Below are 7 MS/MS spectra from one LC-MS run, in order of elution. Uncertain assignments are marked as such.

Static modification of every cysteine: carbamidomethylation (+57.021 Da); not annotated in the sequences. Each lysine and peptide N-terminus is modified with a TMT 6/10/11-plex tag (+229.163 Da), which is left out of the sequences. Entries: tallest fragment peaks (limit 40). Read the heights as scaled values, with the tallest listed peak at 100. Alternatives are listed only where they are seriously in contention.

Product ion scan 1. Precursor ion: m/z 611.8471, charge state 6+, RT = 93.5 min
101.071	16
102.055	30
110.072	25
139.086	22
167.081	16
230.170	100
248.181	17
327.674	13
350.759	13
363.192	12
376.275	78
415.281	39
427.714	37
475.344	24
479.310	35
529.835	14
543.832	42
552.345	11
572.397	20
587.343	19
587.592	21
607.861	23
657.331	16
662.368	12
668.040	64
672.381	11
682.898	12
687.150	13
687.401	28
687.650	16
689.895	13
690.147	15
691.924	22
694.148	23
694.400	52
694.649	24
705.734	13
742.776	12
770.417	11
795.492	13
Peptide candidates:
- KLEQEQEGEKDIATEKPGS(ph)PVK: 98%
Modified residues: phosphorylation on S19
Molecular formula: C144[13C]20H275N33[15N]5O52P
Calculated mass: 3665.0303 Da
Order not fixed by the main ion series: K1-L2, G8-D11, A13-S19
Peaks accounted for:
101.071	16	imm Q
102.055	30	imm E
110.072	25	?
139.086	22	?
167.081	16	?
230.170	100	whole tag
248.181	17	?
327.674	13	?
350.759	13	b2++
363.192	12	?
376.275	78	y1
415.281	39	b3++
427.714	37	?
475.344	24	y2
479.310	35	b4++
529.835	14	?
543.832	42	b5++
552.345	11	?
572.397	20	y3
587.343	19	?
587.592	21	?
607.861	23	b6++
657.331	16	?
662.368	12	?
668.040	64	b11+++
672.381	11	b7++
682.898	12	?
687.150	13	?
687.401	28	?
687.650	16	?
689.895	13	?
690.147	15	?
691.924	22	y9-H3PO4++
694.148	23	?
694.400	52	?
694.649	24	?
705.734	13	b12+++
742.776	12	?
770.417	11	?
795.492	13	y6-H3PO4

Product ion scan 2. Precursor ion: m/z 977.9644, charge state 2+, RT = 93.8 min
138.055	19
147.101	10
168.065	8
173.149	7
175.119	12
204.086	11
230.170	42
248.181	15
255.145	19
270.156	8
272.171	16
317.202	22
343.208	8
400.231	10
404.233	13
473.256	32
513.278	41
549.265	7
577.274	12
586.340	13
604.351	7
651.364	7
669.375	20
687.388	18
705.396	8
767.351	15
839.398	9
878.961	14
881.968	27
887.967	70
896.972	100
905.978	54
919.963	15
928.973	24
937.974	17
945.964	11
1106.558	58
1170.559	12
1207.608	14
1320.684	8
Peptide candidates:
- SSSLT(ph)PGLGGPDSM(ox)APR: 75%
- SSS(ph)LTPGLGGPDSM(ox)APR: 20%
The site of the modification is ambiguous.
Peaks accounted for (best match):
138.055	19	?
147.101	10	?
168.065	8	?
173.149	7	?
175.119	12	y1
204.086	11	?
230.170	42	whole tag
248.181	15	?
255.145	19	y2-NH3
270.156	8	?
272.171	16	y2
317.202	22	b1
343.208	8	y3
400.231	10	?
404.233	13	b2
473.256	32	b3-H2O
513.278	41	y5-CH4SO
549.265	7	?
577.274	12	y5
586.340	13	b4-H2O
604.351	7	b4
651.364	7	?
669.375	20	?
687.388	18	b5-H3PO4
705.396	8	?
767.351	15	b5-H2O
839.398	9	y9-CH4SO
878.961	14	?
881.968	27	?
887.967	70	?
896.972	100	?
905.978	54	?
919.963	15	?
928.973	24	parent-H3PO4++
937.974	17	?
945.964	11	parent-CH4SO++
1106.558	58	y12-CH4SO
1170.559	12	y12
1207.608	14	?
1320.684	8	?

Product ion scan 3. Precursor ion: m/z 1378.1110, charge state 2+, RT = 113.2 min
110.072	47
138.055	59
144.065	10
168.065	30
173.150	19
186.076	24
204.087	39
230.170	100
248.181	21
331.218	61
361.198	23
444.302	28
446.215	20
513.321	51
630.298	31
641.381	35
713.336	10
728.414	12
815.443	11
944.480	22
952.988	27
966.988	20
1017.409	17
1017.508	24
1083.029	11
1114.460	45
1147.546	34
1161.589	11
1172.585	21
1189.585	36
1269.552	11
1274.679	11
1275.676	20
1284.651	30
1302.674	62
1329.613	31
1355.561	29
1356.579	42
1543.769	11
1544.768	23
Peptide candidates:
- TLS(ph)QSSESGTLPSGPPGHTMEVSC: 80%
Peaks accounted for:
110.072	47	imm H
138.055	59	?
144.065	10	?
168.065	30	?
173.150	19	?
186.076	24	?
204.087	39	?
230.170	100	whole tag
248.181	21	?
331.218	61	b1
361.198	23	?
444.302	28	b2
446.215	20	?
513.321	51	b3-H3PO4
630.298	31	?
641.381	35	b4-H3PO4
713.336	10	?
728.414	12	b5-H3PO4
815.443	11	b6-H3PO4
944.480	22	b7-H3PO4
952.988	27	?
966.988	20	?
1017.409	17	y9
1017.508	24	?
1083.029	11	?
1114.460	45	y10
1147.546	34	?
1161.589	11	?
1172.585	21	?
1189.585	36	b10-H3PO4
1269.552	11	b10-H2O
1274.679	11	?
1275.676	20	?
1284.651	30	?
1302.674	62	b11-H3PO4
1329.613	31	?
1355.561	29	y13
1356.579	42	?
1543.769	11	b14-H3PO4
1544.768	23	?

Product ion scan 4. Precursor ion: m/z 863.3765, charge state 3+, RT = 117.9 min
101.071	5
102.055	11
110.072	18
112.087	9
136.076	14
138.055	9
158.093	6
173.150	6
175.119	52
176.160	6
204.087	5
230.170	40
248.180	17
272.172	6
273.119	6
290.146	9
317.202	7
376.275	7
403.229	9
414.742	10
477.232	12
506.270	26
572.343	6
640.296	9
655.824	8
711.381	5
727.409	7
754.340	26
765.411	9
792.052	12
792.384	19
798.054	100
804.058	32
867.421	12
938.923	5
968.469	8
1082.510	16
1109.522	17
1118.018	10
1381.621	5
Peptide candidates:
- SCYNLTNPSDSGRGS(ph)S(ph)LLDR: 40%
- SCYNLTNPSDS(ph)GRGS(ph)SLLDR: 25%
- SCYNLTNPSDS(ph)GRGSS(ph)LLDR: 25%
The site of the modification is ambiguous.
Peaks accounted for (best match):
101.071	5	?
102.055	11	?
110.072	18	?
112.087	9	imm R-NH3
136.076	14	imm Y
138.055	9	?
158.093	6	y1-NH3
173.150	6	?
175.119	52	y1
176.160	6	?
204.087	5	?
230.170	40	whole tag
248.180	17	?
272.172	6	?
273.119	6	y2-NH3
290.146	9	y2
317.202	7	b1
376.275	7	?
403.229	9	y3
414.742	10	?
477.232	12	b2
506.270	26	?
572.343	6	?
640.296	9	b3
655.824	8	?
711.381	5	?
727.409	7	?
754.340	26	b4
765.411	9	?
792.052	12	?
792.384	19	?
798.054	100	?
804.058	32	?
867.421	12	b5
938.923	5	?
968.469	8	b6
1082.510	16	b7
1109.522	17	?
1118.018	10	?
1381.621	5	b10

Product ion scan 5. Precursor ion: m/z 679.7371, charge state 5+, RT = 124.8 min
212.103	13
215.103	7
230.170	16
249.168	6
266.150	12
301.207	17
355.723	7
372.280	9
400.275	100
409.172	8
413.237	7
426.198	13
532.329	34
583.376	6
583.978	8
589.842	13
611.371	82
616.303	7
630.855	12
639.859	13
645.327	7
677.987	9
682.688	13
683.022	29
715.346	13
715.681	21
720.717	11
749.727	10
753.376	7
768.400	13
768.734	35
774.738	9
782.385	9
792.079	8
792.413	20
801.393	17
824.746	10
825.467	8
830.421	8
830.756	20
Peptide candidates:
- AVPNVDAGS(ph)IIS(ph)DTERSDDGKESGK: 25%
- AVPNVDAGS(ph)IISDTERS(ph)DDGKESGK: 25%
- AVPNVDAGS(ph)IISDT(ph)ERSDDGKESGK: 15%
- AVPNVDAGSIIS(ph)DTERS(ph)DDGKESGK: 10%
The site of the modification is ambiguous.
Peaks accounted for (best match):
212.103	13	?
215.103	7	?
230.170	16	whole tag
249.168	6	?
266.150	12	?
301.207	17	b1
355.723	7	?
372.280	9	a2
400.275	100	b2
409.172	8	?
413.237	7	?
426.198	13	internal PNVD
532.329	34	y6++
583.376	6	a4
583.978	8	?
589.842	13	y7++
611.371	82	b4
616.303	7	?
630.855	12	?
639.859	13	?
645.327	7	?
677.987	9	?
682.688	13	?
683.022	29	?
715.346	13	?
715.681	21	?
720.717	11	?
749.727	10	?
753.376	7	?
768.400	13	?
768.734	35	?
774.738	9	?
782.385	9	?
792.079	8	?
792.413	20	?
801.393	17	?
824.746	10	?
825.467	8	b6
830.421	8	?
830.756	20	?

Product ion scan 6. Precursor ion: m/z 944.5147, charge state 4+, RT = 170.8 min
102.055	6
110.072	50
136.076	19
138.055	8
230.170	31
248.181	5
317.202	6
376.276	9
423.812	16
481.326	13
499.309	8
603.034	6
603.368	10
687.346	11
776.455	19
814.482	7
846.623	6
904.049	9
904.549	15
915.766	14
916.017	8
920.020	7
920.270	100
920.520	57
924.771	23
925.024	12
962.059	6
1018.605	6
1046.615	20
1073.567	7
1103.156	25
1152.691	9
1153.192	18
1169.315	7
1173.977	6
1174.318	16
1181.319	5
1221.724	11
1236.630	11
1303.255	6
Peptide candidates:
- SLS(ph)TSGESLYHVLGLDKNATSDDIKK: 65%
- SLSTS(ph)GESLYHVLGLDKNATSDDIKK: 10%
- SLST(ph)SGESLYHVLGLDKNATSDDIKK: 10%
- SLSTSGES(ph)LYHVLGLDKNATSDDIKK: 5%
The site of the modification is ambiguous.
Peaks accounted for (best match):
102.055	6	imm E
110.072	50	imm H
136.076	19	imm Y
138.055	8	?
230.170	31	whole tag
248.181	5	?
317.202	6	b1
376.276	9	y1
423.812	16	y3++
481.326	13	y4++
499.309	8	b3-H3PO4
603.034	6	y10+++
603.368	10	y10+++ 13C
687.346	11	b11-H3PO4++
776.455	19	?
814.482	7	y16+++
846.623	6	y3
904.049	9	y10++
904.549	15	y10++ 13C
915.766	14	?
916.017	8	?
920.020	7	parent-H3PO4++++
920.270	100	?
920.520	57	?
924.771	23	?
925.024	12	?
962.059	6	?
1018.605	6	?
1046.615	20	y13++
1073.567	7	b9-H3PO4
1103.156	25	y14++
1152.691	9	y15++
1153.192	18	y15++ 13C
1169.315	7	?
1173.977	6	?
1174.318	16	?
1181.319	5	?
1221.724	11	?
1236.630	11	b10-H3PO4
1303.255	6	?

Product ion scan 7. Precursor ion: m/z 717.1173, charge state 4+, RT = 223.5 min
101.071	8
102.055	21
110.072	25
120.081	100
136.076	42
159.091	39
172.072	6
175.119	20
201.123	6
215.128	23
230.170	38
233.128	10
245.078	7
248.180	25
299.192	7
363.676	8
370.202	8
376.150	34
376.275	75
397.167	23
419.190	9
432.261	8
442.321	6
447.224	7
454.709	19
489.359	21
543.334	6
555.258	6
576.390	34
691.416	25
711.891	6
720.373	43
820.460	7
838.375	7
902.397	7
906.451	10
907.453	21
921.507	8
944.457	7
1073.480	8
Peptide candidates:
- S(ph)PPYTAFLGNLPYDVTEDSIK: 80%
- SPPY(ph)TAFLGNLPYDVTEDSIK: 5%
The site of the modification is ambiguous.
Peaks accounted for (best match):
101.071	8	?
102.055	21	imm E
110.072	25	?
120.081	100	imm F
136.076	42	imm Y
159.091	39	?
172.072	6	internal GN
175.119	20	?
201.123	6	internal VT
215.128	23	?
230.170	38	whole tag
233.128	10	?
245.078	7	internal ED
248.180	25	?
299.192	7	?
363.676	8	?
370.202	8	?
376.150	34	internal PYD
376.275	75	y1
397.167	23	b1
419.190	9	?
432.261	8	?
442.321	6	?
447.224	7	?
454.709	19	?
489.359	21	y2
543.334	6	?
555.258	6	?
576.390	34	y3
691.416	25	y4
711.891	6	?
720.373	43	?
820.460	7	y5
838.375	7	?
902.397	7	?
906.451	10	?
907.453	21	?
921.507	8	y6
944.457	7	?
1073.480	8	b7

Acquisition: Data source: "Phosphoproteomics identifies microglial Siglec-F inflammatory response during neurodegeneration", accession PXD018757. The biological source of the sample is Mus musculus. For digestion, trypsin was used. Ion dissociation was performed by HCD.